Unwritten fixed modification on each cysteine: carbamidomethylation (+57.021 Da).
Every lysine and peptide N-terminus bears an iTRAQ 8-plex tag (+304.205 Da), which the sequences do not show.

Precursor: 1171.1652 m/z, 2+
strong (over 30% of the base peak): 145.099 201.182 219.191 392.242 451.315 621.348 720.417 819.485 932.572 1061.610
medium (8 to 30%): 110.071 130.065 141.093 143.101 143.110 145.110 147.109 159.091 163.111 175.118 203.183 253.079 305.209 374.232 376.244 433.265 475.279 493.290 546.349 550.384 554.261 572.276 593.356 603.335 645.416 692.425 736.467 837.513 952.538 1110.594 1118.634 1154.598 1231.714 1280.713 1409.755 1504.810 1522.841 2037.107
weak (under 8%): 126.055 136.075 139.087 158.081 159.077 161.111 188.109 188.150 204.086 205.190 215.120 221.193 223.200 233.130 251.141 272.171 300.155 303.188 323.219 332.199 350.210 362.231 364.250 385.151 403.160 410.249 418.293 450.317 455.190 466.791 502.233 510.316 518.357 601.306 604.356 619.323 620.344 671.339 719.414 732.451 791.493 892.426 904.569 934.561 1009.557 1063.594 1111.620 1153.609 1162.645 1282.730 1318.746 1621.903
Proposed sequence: STQVVLEGISADTWVK
Confidence in the match: 99%
Modified residues: only the fixed ones
Chemical formula: C91[13C]14H173N25[15N]2O32
Calculated mass: 2340.3150 Da
Mass error: +0.3 ppm
Share of listed intensity explained: 54%
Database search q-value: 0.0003
From protein: Aminopeptidase (C7M84_007121, A0A3R7P3F9)
Location: 519-534
Protein's organism: Penaeus vannamei
Matched peaks: 159.077 [int(SA)], 159.091 [imm W], 300.155 [int(LEG)], 305.209 [tag ion], 364.250 [a1], 385.151 [int(DTW-H2O)], 392.242 [b1], 403.160 [int(DTW)], 451.315 [y1], 475.279 [b2-H2O], 493.290 [b2], 550.384 [y2], 593.356 [a3], 603.335 [b3-H2O], 621.348 [b3], 692.425 [a4], 720.417 [b4], 736.467 [y3], 791.493 [a5], 819.485 [b5], 837.513 [y4], 904.569 [a6], 932.572 [b6], 952.538 [y5], 1061.610 [b7], 1110.594 [y7], 1118.634 [b8], 1162.645 [precursor-NH3²⁺], 1231.714 [b9], 1280.713 [y9], 1318.746 [b10], 1409.755 [y10], 1504.810 [b12], 1522.841 [y11], 1621.903 [y12]

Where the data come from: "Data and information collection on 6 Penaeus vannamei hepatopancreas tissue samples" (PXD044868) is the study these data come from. Source organism: Penaeus vannamei. Recorded for this sample: material: hepatopancreas; treatment: white spot syndrome virus infection; time: 12 h post infection. Protein cleavage by trypsin. MS/MS acquired on Q Exactive HF.